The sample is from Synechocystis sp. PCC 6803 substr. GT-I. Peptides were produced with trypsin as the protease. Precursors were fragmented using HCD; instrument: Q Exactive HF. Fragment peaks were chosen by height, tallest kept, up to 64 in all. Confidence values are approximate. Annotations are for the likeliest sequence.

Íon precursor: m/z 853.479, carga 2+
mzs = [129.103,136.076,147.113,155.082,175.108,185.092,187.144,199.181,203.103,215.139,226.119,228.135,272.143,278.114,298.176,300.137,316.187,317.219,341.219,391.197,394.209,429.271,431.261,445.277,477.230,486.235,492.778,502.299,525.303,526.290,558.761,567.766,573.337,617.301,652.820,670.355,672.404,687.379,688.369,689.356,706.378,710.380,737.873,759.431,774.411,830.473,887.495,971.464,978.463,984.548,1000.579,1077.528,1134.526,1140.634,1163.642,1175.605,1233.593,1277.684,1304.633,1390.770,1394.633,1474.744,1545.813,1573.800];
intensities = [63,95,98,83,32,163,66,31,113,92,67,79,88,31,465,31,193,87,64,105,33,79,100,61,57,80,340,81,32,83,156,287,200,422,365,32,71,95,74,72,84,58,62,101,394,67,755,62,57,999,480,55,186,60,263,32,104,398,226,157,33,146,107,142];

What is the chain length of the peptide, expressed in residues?
15 amino acid residues.

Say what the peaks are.
129.10 (y1-H2O); 136.08 (Y immonium); 147.11 (y1); 175.11 (a2); 185.09 (b2-H2O); 187.14 (TL-CO internal); 203.10 (b2); 215.14 (TL internal); 228.14 (LN internal); 278.11 (NY internal); 298.18 (b3-H2O); 316.19 (b3); 317.22 (y3); 341.22 (LLN internal); 391.20 (LNY internal); 429.27 (b4); 445.28 (y4); 525.30 (b5-H2O); 526.29 (b5-NH3); 573.34 (y5); 670.36 (y6-NH3); 687.38 (y6); 688.37 (b6-H2O); 689.36 (b6-NH3); 706.38 (b6); 774.41 (y7); 887.50 (y8); 1000.58 (y9); 1163.64 (y10); 1277.68 (y11); 1390.77 (y12)

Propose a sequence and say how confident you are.
TTLLNYILSNQQGLK
Assignment confidence: very strong, 99%

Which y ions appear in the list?
y1, y3, y4, y5, y6, y7, y8, y9, y10, y11 and y12.